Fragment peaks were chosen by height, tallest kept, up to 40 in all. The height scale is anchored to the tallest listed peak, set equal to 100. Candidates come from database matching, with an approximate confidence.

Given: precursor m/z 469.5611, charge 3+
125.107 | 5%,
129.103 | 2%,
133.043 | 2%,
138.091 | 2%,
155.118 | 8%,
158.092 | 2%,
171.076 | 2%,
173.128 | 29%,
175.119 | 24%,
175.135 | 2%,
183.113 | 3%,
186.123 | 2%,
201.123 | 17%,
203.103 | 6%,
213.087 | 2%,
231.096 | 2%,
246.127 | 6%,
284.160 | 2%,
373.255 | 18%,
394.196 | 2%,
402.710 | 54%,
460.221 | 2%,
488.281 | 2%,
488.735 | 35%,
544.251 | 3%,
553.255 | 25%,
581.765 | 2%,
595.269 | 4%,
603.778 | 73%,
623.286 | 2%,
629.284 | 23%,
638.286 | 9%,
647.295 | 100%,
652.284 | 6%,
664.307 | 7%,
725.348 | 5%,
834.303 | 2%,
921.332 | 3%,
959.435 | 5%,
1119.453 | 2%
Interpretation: LSTEGDC(+57.02)RDVVR
Estimated probability: 0.99
PTMs: carbamidomethylation on C7; Monoisotopic mass: 1405.6620 Da; Explained intensity: 84%; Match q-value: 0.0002; Neutral mass: 1405.661 Da; Residues the ladder does not order: C7-R8
What each peak is: y11 2+ at 647.295; y10 2+ at 603.778; y6 2+ at 402.710; y8 2+ at 488.735; a2 at 173.128; y9 2+ at 553.255; y1 at 175.119; y3 at 373.255; b2 at 201.123; y11-H2O 2+ at 638.286; int. TE-CO at 203.103; y8-NH3 at 959.435; y10-NH3 2+ at 595.269; y9-H2O 2+ at 544.251; b2-H2O at 183.113; b3-H2O at 284.160; int. TE-H2O at 213.087; imm C(cam) at 133.043; int. TE at 231.096; y6-NH3 2+ at 394.196; y4 at 488.281; y1-NH3 at 158.092; y7 2+ at 460.221

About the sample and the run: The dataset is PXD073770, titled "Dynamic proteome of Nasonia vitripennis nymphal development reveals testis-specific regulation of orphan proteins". Sample source (organism): Nasonia vitripennis. The protease used was trypsin. The data come from Q Exactive HF.